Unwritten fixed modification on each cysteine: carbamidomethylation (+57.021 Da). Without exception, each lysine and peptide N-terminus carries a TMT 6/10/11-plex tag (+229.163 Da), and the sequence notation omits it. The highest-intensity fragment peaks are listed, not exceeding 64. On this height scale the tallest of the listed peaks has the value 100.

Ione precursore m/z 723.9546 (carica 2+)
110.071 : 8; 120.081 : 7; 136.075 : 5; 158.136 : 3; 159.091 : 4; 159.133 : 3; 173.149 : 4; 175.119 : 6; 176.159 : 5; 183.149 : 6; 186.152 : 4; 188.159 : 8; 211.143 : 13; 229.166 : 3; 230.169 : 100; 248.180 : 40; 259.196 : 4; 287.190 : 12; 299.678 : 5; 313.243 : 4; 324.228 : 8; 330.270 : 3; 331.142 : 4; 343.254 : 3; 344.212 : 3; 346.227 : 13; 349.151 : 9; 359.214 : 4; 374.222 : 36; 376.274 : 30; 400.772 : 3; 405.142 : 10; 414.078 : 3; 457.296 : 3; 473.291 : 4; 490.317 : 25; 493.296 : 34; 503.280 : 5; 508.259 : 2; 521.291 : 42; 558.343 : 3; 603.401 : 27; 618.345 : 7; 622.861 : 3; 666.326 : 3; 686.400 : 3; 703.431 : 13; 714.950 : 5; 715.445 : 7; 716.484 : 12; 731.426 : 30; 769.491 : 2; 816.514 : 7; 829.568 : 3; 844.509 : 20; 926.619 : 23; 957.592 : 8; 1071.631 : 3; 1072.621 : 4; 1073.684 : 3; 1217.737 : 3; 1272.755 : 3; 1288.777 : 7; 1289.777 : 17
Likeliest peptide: GSFPLIINK
Conf.: 99%
Lower-ranked matches: none
Chemical formula: C63[13C]8H117N13[15N]2O16
Theoretical neutral mass: 1445.9012 Da
Backbone bonds with an ion: 8 of 8
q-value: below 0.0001
Protein match: T-cell surface glycoprotein CD4 (Cd4, P06332)
Protein positions: 93-101
Residues the ladder does not order: none
Assignments: 120.081 imm(F); 183.149 internal PL-CO; 211.143 internal PL; 230.169 intact tag; 259.196 a1; 287.190 b1; 324.228 internal PLI; 346.227 a2; 374.222 b2; 376.274 y1; 473.291 y2-NH3; 490.317 y2; 493.296 a3; 503.280 b3-H2O; 521.291 b3; 603.401 y3; 618.345 b4; 703.431 a5; 714.950 prec-H2O^2+; 715.445 prec-NH3^2+; 716.484 y4; 731.426 b5; 816.514 a6; 829.568 y5; 844.509 b6; 926.619 y6; 957.592 b7; 1071.631 b8; 1073.684 y7

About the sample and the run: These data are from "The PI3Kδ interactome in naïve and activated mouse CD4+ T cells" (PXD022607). The sample material stems from Mus musculus. Enzymatic digestion was performed using trypsin. Instrument = Q Exactive Plus; fragmentation = HCD.